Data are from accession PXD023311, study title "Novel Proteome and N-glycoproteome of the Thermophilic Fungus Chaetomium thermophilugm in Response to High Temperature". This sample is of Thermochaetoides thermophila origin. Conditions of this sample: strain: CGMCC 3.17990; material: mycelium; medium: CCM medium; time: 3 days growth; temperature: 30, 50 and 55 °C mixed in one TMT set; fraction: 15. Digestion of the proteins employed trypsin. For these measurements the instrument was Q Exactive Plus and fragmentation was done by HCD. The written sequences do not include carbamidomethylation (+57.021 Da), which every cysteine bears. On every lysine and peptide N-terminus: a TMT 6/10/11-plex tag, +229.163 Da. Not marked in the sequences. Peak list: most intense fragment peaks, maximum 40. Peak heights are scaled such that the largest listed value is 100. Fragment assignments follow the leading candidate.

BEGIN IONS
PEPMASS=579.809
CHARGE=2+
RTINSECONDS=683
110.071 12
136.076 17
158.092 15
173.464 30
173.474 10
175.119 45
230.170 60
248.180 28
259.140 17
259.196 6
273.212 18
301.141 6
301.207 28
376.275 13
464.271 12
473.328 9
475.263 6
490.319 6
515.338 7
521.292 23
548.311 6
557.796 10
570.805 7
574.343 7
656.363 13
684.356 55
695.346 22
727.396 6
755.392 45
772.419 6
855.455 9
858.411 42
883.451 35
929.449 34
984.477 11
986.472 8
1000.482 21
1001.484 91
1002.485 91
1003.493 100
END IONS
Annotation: 175.119 y1 +R; 475.263 y4 +AQT; 695.346 y6 +GY; 858.411 y7 +Y; 301.207 b1 +A; 464.271 b2 +Y; 521.292 b3 +G; 684.356 b4 +Y; 755.392 b5 +A; 883.451 b6 +Q; 158.092 y1-NH3; 259.140 y2-NH3; 273.212 a1; 656.363 a4; 727.396 a5; 855.455 a6; 570.805 precursor-H2O++; 136.076 Imm-Y; 230.170 cleaved tag
Match: AYGYAQTR
Confidence in the match: very strong, 99%
Also possible: none
Modifications: only the fixed ones
Formula: C49[13C]4H80N13[15N]O15
Calculated mass: 1157.6032 Da
Intensity explained: 48%
Cleavages seen: 7 of 7
Source protein: Putative siderochrome-iron transporter protein (CTHT_0039740, G0S4D0)
Protein positions: 540-547
Species: Chaetomium thermophilum
Observed mass: 1157.603 Da
Order taken from the database: none